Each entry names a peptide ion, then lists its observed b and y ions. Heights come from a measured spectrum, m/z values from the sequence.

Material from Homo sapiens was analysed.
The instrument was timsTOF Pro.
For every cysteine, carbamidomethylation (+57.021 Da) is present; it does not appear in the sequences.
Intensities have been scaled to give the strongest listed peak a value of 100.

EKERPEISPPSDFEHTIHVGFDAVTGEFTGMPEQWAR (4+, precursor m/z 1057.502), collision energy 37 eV
mass:393.6983 | rel:83 | ion:y6 2+
mass:432.2354 | rel:50 | ion:y3
mass:459.2185 | rel:87 | ion:y7 2+
mass:560.2939 | rel:65 | ion:y4
mass:689.3365 | rel:60 | ion:y5
mass:786.3893 | rel:61 | ion:y6
mass:889.9208 | rel:82 | ion:b15 2+
mass:940.4447 | rel:70 | ion:b16 2+
mass:974.4512 | rel:7 | ion:y8
mass:1075.4989 | rel:36 | ion:y9
mass:1115.0504 | rel:100 | ion:b19 2+
mass:1174.5601 | rel:18 | ion:y21 2+
mass:1222.5674 | rel:34 | ion:y10

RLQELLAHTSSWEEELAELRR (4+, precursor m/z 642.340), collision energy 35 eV
mass:222.6557 | rel:50 | ion:y3 2+
mass:398.2510 | rel:36 | ion:b3
mass:443.7589 | rel:67 | ion:y7 2+
mass:444.3041 | rel:38 | ion:y3
mass:527.2936 | rel:41 | ion:b4
mass:575.3224 | rel:59 | ion:b10 2+
mass:618.8384 | rel:65 | ion:b11 2+
mass:640.3777 | rel:39 | ion:b5
mass:644.3839 | rel:39 | ion:y5
mass:665.8411 | rel:69 | ion:y10 2+
mass:709.3572 | rel:43 | ion:y11 2+
mass:752.8732 | rel:35 | ion:y12 2+
mass:753.4617 | rel:76 | ion:b6
mass:803.3970 | rel:100 | ion:y13 2+
mass:824.4988 | rel:27 | ion:b7
mass:905.4420 | rel:36 | ion:b15 2+
mass:907.4450 | rel:16 | ion:y15 2+
mass:1015.5531 | rel:28 | ion:y8

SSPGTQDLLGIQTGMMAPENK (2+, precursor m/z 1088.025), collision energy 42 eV
mass:487.2511 | rel:69 | ion:y4
mass:558.2518 | rel:73 | ion:b6
mass:558.2882 | rel:79 | ion:y5
mass:820.3692 | rel:43 | ion:y7
mass:877.3906 | rel:46 | ion:y8
mass:899.4469 | rel:100 | ion:b9
mass:956.4683 | rel:84 | ion:b10
mass:978.4383 | rel:62 | ion:y9
mass:1106.4969 | rel:46 | ion:y10
mass:1197.6110 | rel:45 | ion:b12
mass:1276.6024 | rel:64 | ion:y12
mass:1355.6802 | rel:17 | ion:b14

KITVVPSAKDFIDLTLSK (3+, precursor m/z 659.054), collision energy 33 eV
mass:347.2289 | rel:60 | ion:y3
mass:448.2766 | rel:38 | ion:y4
mass:520.3110 | rel:71 | ion:b10 2+
mass:593.8452 | rel:100 | ion:b11 2+
mass:669.3692 | rel:66 | ion:y12 2+
mass:676.3876 | rel:68 | ion:y6
mass:707.9006 | rel:50 | ion:b13 2+
mass:717.8956 | rel:46 | ion:y13 2+
mass:767.4298 | rel:89 | ion:y14 2+
mass:867.4879 | rel:57 | ion:y16 2+
mass:924.0298 | rel:81 | ion:y17 2+
mass:936.5400 | rel:29 | ion:y8
mass:1051.5670 | rel:47 | ion:y9

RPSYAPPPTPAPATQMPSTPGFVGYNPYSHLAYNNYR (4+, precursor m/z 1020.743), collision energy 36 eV
mass:532.7798 | rel:98 | ion:b10 2+
mass:568.2984 | rel:66 | ion:b11 2+
mass:652.3433 | rel:94 | ion:b13 2+
mass:702.8671 | rel:57 | ion:b14 2+
mass:800.3686 | rel:56 | ion:y6
mass:832.4167 | rel:100 | ion:b16 2+
mass:967.4996 | rel:39 | ion:b9
mass:1135.5895 | rel:57 | ion:b11
mass:1160.5427 | rel:94 | ion:y20 2+
mass:1209.0691 | rel:66 | ion:y21 2+
mass:1274.5894 | rel:32 | ion:y22 2+

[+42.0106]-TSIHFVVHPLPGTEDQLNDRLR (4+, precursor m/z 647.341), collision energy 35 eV
mass:288.2030 | rel:24 | ion:y2
mass:444.3041 | rel:21 | ion:y3
mass:457.7620 | rel:27 | ion:y7 2+
mass:481.2405 | rel:25 | ion:b4
mass:482.2560 | rel:44 | ion:b8 2+
mass:515.2755 | rel:19 | ion:y8 2+
mass:530.7823 | rel:28 | ion:b9 2+
mass:587.3244 | rel:26 | ion:b10 2+
mass:628.3090 | rel:19 | ion:b5
mass:630.3206 | rel:36 | ion:y10 2+
mass:658.8313 | rel:32 | ion:y11 2+
mass:673.3740 | rel:17 | ion:y5
mass:707.3577 | rel:100 | ion:y12 2+
mass:727.3774 | rel:42 | ion:b6
mass:763.8997 | rel:28 | ion:y13 2+
mass:779.4066 | rel:8 | ion:b14 2+
mass:812.4261 | rel:22 | ion:y14 2+
mass:826.4457 | rel:17 | ion:b7
mass:880.9556 | rel:22 | ion:y15 2+
mass:914.5167 | rel:23 | ion:y7
mass:930.4897 | rel:24 | ion:y16 2+
mass:963.5047 | rel:23 | ion:b8
mass:980.0240 | rel:19 | ion:y17 2+